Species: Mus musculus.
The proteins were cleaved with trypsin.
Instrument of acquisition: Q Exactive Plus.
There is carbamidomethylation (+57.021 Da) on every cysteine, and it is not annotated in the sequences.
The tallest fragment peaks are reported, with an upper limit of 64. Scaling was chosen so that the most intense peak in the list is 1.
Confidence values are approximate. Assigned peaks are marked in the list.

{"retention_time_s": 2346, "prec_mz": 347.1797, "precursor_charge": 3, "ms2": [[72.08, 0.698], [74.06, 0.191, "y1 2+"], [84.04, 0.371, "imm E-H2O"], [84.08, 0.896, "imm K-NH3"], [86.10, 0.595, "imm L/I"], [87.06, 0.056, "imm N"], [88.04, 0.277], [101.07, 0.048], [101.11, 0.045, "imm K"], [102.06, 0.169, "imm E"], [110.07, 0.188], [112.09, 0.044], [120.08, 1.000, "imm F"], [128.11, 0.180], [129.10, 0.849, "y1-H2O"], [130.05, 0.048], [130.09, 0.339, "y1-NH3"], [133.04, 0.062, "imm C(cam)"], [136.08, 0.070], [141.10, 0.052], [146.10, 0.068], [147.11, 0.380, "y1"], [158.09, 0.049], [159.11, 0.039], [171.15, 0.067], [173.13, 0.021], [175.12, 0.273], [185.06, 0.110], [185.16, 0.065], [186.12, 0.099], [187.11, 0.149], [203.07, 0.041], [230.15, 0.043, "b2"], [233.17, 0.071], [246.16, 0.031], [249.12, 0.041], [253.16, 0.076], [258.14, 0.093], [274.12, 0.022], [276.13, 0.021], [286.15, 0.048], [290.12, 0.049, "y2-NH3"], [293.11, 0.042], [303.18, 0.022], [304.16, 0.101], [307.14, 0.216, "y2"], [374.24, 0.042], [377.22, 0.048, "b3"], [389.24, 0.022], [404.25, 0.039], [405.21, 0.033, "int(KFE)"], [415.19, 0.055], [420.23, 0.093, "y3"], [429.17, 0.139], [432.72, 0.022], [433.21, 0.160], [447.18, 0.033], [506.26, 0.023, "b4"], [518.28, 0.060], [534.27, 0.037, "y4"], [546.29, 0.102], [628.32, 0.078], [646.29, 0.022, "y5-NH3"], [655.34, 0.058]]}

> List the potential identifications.
TKFENLCK
Reliability: near certain

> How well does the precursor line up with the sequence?
The deviation from the calculated m/z of 347.1795 is +0.4 ppm.

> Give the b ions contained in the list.
b2, b3 and b4.

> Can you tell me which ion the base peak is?
m/z 120.08 = imm F; the immonium ion of phenylalanine.